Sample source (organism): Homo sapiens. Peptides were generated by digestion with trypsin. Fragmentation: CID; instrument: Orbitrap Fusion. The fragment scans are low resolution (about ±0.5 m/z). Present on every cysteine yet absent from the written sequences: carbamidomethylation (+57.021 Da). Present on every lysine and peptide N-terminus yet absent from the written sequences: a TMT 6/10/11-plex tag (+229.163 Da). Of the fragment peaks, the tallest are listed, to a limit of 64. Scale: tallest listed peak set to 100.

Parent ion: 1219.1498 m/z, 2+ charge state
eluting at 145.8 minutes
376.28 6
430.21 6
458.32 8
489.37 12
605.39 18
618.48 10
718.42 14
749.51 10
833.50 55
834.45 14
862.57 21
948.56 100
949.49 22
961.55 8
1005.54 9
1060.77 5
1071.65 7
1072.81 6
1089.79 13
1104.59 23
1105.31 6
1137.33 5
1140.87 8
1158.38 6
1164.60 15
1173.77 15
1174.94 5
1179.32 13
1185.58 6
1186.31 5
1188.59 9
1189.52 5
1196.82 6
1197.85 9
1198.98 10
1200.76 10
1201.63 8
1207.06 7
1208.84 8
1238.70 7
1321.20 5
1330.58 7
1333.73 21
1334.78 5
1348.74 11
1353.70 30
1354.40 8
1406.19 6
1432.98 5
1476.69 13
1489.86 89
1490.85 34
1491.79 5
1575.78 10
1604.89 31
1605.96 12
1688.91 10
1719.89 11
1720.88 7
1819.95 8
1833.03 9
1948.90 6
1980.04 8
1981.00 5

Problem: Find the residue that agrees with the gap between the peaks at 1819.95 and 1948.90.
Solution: Delta = 128.95; match: glutamate (E) (residue mass 129.04).

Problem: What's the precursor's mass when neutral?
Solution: It is 2436.285 Da, since (m/z − 1.00728) × 2 gives that value.

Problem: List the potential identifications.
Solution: DIFLDDGVDEQVLMELK, 0.99

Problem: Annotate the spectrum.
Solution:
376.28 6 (y1)
430.21 6 (a2)
458.32 8 (b2)
489.37 12 (y2)
605.39 18 (b3)
618.48 10 (y3)
718.42 14 (b4)
749.51 10 (y4)
833.50 55 (b5)
834.45 14 (b5 isotope)
862.57 21 (y5)
948.56 100 (b6)
949.49 22 (b6 isotope)
961.55 8 (y6)
1005.54 9 (b7)
1060.77 5 (n/a)
1071.65 7 (y7-18)
1072.81 6 (n/a)
1089.79 13 (y7)
1104.59 23 (b8)
1105.31 6 (n/a)
1137.33 5 (n/a)
1140.87 8 (n/a)
1158.38 6 (n/a)
1164.60 15 (n/a)
1173.77 15 (n/a)
1174.94 5 (n/a)
1179.32 13 (n/a)
1185.58 6 (n/a)
1186.31 5 (n/a)
1188.59 9 (n/a)
1189.52 5 (n/a)
1196.82 6 (n/a)
1197.85 9 (n/a)
1198.98 10 (n/a)
1200.76 10 (y8-18)
1201.63 8 (n/a)
1207.06 7 (n/a)
1208.84 8 (n/a)
1238.70 7 (n/a)
1321.20 5 (n/a)
1330.58 7 (b10-18)
1333.73 21 (y9)
1334.78 5 (y9 isotope)
1348.74 11 (b10)
1353.70 30 (n/a)
1354.40 8 (n/a)
1406.19 6 (n/a)
1432.98 5 (y10)
1476.69 13 (b11)
1489.86 89 (y11)
1490.85 34 (y11 isotope)
1491.79 5 (n/a)
1575.78 10 (b12)
1604.89 31 (y12)
1605.96 12 (y12 isotope)
1688.91 10 (b13)
1719.89 11 (y13)
1720.88 7 (y13 isotope)
1819.95 8 (b14)
1833.03 9 (y14)
1948.90 6 (b15)
1980.04 8 (y15)
1981.00 5 (y15 isotope)

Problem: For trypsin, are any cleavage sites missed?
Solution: None were missed.

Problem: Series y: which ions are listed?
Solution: y1, y2, y3, y4, y5, y6, y7, y9, y10, y11, y12, y13, y14 and y15.